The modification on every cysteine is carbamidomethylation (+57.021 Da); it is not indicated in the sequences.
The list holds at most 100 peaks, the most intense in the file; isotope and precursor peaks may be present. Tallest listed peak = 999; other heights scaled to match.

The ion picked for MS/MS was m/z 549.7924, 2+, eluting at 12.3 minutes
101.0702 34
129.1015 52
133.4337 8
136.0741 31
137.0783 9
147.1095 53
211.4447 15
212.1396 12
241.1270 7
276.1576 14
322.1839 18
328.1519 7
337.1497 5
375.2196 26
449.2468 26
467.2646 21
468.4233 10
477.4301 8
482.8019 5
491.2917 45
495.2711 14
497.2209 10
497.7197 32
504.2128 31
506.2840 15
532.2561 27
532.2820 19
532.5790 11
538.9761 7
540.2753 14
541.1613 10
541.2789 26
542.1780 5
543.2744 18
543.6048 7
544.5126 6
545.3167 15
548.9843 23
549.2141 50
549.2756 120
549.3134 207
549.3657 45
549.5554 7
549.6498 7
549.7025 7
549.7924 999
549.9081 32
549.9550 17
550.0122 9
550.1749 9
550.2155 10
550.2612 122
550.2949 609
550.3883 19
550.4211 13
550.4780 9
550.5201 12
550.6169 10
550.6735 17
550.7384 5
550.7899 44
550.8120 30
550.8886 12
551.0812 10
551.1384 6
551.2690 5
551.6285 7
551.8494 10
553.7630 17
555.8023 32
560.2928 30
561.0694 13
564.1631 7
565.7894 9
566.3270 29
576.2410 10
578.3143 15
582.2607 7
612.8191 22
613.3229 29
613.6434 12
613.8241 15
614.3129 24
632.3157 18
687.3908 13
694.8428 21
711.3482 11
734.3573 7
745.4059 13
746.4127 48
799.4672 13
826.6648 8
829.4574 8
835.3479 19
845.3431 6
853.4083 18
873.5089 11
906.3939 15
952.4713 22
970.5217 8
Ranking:
1. [-17.0265]-QNKLEQVEK (prob. 99%)
Calculated mass: 1097.5717 Da | Mass error: -1.3 ppm | Bond coverage: 6 of 8 | From protein: ATP synthase peripheral stalk subunit OSCP, mitochondrial (ATP5PO, P48047) | Position in protein: 52-60 | Neutral mass: 1097.570 Da
Explained peaks:
101.0702: imm Q
129.1015: y1-H2O
276.1576: y2
337.1497: b3-NH3
375.2196: y3
449.2468: b4-H2O
467.2646: b4
541.2789: precursor-NH3++
549.7924: precursor++
614.3129: y5-H2O
632.3157: y5
745.4059: y6
873.5089: y7
952.4713: b8
970.5217: y8-NH3

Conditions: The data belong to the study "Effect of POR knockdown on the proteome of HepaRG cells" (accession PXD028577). Material from Homo sapiens was analysed. Proteomic effects of CRISPR/Cas9-mediated POR knockdown in the human hepatic cell line HepaRG were studied. Two independent POR knockdown lines were compared with a vector control line using label-free LC-MS/MS, with three biological replicates each. The sample was digested using trypsin. Acquisition was done on 6550 iFunnel Q-TOF LC/MS.